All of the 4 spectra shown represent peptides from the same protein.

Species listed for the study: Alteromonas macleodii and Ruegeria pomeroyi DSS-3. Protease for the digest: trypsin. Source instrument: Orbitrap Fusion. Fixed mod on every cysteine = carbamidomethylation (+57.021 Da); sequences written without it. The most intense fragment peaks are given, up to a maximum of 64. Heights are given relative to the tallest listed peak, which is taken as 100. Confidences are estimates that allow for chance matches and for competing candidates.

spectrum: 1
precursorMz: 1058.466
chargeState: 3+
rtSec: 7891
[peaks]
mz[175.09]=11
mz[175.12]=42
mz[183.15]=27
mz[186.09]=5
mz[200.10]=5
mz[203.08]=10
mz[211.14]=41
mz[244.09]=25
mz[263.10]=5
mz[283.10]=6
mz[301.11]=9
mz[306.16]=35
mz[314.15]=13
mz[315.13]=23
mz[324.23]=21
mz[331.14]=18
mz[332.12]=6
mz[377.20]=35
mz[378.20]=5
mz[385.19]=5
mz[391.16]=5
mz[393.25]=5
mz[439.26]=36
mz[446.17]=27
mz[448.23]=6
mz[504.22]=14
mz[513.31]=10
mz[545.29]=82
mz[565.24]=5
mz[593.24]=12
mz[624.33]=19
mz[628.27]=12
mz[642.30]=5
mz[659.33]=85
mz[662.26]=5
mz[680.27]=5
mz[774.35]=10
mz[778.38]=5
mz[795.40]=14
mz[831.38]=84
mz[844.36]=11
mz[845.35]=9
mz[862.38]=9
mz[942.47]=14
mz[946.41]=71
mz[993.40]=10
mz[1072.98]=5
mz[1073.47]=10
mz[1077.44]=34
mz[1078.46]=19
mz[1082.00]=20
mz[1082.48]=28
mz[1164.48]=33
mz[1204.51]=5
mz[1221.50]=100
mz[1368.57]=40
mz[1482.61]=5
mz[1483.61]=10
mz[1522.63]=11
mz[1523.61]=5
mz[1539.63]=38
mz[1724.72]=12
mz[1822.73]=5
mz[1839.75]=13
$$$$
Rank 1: MAQDFSMSLPLLDGQGNFGSMDGDNPAAMR - near certain
Annotation:
175.09,a2
175.12,y1
183.15,LP-CO internal
186.09,GQ internal
200.10,AQ internal
203.08,b2
211.14,LP internal
244.09,QD internal
263.10,DF internal
301.11,DGQ internal
306.16,y2
315.13,AQD internal
324.23,LPL internal
331.14,b3
377.20,y3
391.16,QDF internal
439.26,PLLD internal
446.17,b4
448.23,y4
545.29,y5
565.24,a5
593.24,b5
624.33,PLLDGQ internal
642.30,y6-NH3
659.33,y6
662.26,b6-H2O
680.27,b6
774.35,y7
831.38,y8
946.41,y9
1072.98,y21-H2O++
1073.47,y21-NH3++
1077.44,y10
1082.00,y21++
1164.48,y11
1221.50,y12
1368.57,y13
1482.61,y14
1522.63,y15-NH3
1539.63,y15
1724.72,y17
1822.73,y18-NH3
1839.75,y18

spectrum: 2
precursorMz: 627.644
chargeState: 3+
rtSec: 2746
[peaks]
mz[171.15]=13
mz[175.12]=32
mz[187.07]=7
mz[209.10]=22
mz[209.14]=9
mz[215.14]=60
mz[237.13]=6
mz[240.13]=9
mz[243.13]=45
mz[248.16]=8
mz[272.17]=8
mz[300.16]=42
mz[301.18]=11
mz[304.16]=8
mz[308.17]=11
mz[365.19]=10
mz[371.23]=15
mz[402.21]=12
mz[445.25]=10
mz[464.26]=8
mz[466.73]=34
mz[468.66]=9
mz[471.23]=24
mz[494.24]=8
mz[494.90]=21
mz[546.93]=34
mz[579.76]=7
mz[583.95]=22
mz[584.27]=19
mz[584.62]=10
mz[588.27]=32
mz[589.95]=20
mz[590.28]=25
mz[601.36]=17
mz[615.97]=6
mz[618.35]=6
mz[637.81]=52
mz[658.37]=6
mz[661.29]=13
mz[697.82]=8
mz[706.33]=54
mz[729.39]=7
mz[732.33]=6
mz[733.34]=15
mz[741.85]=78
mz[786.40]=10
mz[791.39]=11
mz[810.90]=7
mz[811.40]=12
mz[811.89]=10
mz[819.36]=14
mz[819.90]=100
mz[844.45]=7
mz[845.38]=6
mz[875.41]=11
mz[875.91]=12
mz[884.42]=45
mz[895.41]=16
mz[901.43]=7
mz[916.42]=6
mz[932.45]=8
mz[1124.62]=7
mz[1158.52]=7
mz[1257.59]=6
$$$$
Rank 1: IEGVAHVQDESDRNGVR - near certain
Annotation:
175.12,y1
187.07,EG internal
209.10,AH internal
209.14,HV-CO internal
215.14,a2
237.13,HV internal
243.13,b2
300.16,b3
304.16,b6++
308.17,VAH internal
365.19,HVQ internal
402.21,y7++
445.25,y4
466.73,y8++
546.93,y15+++
579.76,y10-NH3++
588.27,y10++
589.95,y16+++
590.28,y16+++ isotope
601.36,y5
637.81,y11++
697.82,y12-NH3++
706.33,y12++
733.34,y13-NH3++
741.85,y13++
791.39,y14++
810.90,y15-H2O++
811.40,y15-H2O++ isotope
819.90,y15++
875.41,y16-H2O++
875.91,y16-NH3++
884.42,y16++
932.45,y8
1158.52,y10-NH3
1257.59,y11-NH3
Probable second peptide in the scan: DYHGSTLAAM(+15.99)SAGGQDER (3+, m/z 627.94): y6 661.29, y7 732.33, y8 819.36, b8 845.38, b9 916.42

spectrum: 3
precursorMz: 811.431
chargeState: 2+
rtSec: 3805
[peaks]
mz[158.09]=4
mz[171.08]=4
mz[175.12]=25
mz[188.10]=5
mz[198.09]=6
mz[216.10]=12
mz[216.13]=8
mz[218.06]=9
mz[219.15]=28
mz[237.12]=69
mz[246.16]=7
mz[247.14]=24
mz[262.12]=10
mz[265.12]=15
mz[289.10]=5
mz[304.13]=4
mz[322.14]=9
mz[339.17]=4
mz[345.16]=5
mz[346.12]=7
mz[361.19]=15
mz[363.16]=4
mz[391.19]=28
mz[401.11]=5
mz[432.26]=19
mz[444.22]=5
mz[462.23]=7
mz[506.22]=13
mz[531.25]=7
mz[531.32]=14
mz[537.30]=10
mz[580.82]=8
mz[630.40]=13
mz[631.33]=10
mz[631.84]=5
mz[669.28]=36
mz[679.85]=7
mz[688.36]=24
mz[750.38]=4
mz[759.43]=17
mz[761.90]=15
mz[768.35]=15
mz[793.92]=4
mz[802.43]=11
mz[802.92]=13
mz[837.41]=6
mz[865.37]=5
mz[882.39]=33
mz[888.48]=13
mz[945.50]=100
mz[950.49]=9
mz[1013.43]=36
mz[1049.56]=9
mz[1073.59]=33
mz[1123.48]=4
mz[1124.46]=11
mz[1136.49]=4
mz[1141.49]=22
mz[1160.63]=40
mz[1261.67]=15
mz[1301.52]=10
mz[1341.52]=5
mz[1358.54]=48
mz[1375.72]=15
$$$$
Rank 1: VFNTSKGEEVVSVAR - near certain
Annotation:
158.09,y1-NH3
175.12,y1
188.10,NT-CO internal
198.09,NT-H2O internal
216.10,NT internal
216.13,SK internal
219.15,a2
246.16,y2
247.14,b2
262.12,FN internal
345.16,FNT-H2O internal
361.19,b3
363.16,FNT internal
432.26,y4
444.22,b4-H2O
462.23,b4
531.25,b5-H2O
531.32,y5
537.30,y10++
580.82,y11++
630.40,y6
679.85,b13-H2O++
688.36,y13++
759.43,y7
761.90,y14++
802.43,p-H2O++
802.92,p-NH3++
888.48,y8
945.50,y9
1073.59,y10
1160.63,y11
1261.67,y12
1375.72,y13
Probable second peptide in the scan: TYGCQMNVYDSER (2+, m/z 811.83): b2 265.12, b3 322.14, y3 391.19, y4 506.22, y5 669.28, y6 768.35, y7 882.39, y8 1013.43, y9 1141.49, y10 1301.52, y11 1358.54

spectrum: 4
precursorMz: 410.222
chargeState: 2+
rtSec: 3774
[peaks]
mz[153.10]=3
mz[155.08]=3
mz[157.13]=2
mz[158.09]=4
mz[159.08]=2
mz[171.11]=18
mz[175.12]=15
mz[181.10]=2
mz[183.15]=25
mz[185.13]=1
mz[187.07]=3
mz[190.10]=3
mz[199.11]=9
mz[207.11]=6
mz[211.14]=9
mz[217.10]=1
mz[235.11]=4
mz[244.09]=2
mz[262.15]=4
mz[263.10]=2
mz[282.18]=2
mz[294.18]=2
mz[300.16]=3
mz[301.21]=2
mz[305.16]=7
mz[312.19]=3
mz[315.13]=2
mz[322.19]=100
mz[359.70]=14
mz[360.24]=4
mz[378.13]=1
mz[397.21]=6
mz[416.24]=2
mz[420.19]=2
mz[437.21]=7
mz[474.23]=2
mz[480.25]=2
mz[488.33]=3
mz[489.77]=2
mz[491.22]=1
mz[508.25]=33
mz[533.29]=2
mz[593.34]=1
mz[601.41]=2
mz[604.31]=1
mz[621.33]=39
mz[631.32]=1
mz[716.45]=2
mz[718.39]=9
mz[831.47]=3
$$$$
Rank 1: TPLADFR - near certain
Annotation:
157.13,LA-CO internal
158.09,y1-NH3
159.08,AD-CO internal
171.11,a2
175.12,y1
181.10,b2-H2O
183.15,PL-CO internal
185.13,LA internal
187.07,AD internal
199.11,b2
211.14,PL internal
235.11,DF-CO internal
263.10,DF internal
282.18,PLA internal
294.18,b3-H2O
300.16,LAD internal
305.16,y2-NH3
312.19,b3
322.19,y2
359.70,y6++
397.21,PLAD internal
420.19,y3-NH3
437.21,y3
491.22,y4-NH3
508.25,y4
604.31,y5-NH3
621.33,y5
718.39,y6

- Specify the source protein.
  DNA gyrase subunit A (gyrA, Q5LRS4, Ruegeria pomeroyi).

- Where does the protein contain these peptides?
  MAQDFSMSLPLLDGQGNFGSMDGDNPAAMR (107-136), IEGVAHVQDESDRNGVR (300-316), TPLADFR (558-564), VFNTSKGEEVVSVAR (886-900).

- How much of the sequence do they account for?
  8% of the protein: 69 of 912 residues.